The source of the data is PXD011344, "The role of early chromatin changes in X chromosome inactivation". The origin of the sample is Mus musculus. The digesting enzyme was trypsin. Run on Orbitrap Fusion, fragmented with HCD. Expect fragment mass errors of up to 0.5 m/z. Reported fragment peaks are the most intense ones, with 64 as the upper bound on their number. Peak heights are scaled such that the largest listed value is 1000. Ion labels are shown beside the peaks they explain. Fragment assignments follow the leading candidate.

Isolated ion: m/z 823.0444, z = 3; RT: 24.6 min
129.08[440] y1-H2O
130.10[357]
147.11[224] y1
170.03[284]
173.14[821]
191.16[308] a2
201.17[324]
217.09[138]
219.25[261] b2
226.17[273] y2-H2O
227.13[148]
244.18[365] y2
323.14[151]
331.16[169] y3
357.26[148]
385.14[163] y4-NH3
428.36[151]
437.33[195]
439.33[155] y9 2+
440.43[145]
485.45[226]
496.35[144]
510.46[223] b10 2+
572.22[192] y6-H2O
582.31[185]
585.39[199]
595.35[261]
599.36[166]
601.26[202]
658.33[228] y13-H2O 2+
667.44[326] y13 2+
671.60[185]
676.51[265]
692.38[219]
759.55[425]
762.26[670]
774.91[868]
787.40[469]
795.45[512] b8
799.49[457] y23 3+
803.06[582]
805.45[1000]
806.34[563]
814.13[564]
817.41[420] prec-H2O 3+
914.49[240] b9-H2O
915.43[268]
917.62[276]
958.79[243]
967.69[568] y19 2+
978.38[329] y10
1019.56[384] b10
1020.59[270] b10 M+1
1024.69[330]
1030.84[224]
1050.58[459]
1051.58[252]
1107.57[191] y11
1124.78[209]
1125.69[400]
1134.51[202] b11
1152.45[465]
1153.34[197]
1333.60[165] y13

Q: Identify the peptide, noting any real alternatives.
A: AFTTISSSHSDPEETADTSTASPK (confidence 0.99)

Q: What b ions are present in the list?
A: b2, b8, b10 and b11.

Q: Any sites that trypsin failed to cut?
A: No.

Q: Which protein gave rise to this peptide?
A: Coiled-coil domain-containing protein 66 (Ccdc66, Q6NS45), residues 574 to 597.

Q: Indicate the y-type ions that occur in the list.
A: y1, y2, y3, y9, y10, y11, y13, y19 and y23.